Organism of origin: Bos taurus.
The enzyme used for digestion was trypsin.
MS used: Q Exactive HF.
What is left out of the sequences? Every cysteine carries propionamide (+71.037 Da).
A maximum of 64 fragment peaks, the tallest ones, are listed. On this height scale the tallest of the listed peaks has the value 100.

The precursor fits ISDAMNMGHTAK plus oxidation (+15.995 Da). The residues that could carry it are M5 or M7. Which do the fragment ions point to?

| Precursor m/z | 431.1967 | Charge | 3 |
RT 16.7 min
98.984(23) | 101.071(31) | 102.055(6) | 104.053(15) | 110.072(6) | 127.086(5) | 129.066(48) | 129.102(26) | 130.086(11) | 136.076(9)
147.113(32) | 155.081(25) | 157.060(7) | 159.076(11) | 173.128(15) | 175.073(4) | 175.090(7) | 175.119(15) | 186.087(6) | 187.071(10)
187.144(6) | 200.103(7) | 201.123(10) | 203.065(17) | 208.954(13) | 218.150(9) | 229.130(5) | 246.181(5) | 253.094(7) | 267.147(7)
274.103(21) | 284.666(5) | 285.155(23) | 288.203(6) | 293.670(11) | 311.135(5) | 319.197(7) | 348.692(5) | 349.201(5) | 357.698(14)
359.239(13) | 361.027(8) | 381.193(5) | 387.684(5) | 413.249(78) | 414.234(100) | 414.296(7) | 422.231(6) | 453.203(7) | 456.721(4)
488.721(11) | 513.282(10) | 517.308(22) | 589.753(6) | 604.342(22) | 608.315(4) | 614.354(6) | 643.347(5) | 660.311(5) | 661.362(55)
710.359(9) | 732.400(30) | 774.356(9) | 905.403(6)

The site of modification is M7; the peptide is ISDAMNM(ox)GHTAK. The ion evidence from y7^2 at 387.684, y6 at 660.311 and y7 at 774.356 matches a modified M7 and not a modification on M5.

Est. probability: 0.99
Ions assigned:
y1	147.11
y1-18	129.10
a2	173.13
imm. M	104.05
y1-17	130.09
y9^2	488.72
y5	513.28
b2	201.12
y2	218.15
y7	774.36
y7-64	710.36
y3	319.20
y8^2	453.20
y8	905.40
imm. H	110.07
y11^2	589.75
y7^2	387.68
y6	660.31
y9-64^2	456.72
Probable co-eluting peptide: GAAGSSALAR [z=2] - b2 129.07, y1 175.12, b3 200.10, y3 359.24, y5 517.31, y6 604.34, y7 661.36, y8 732.40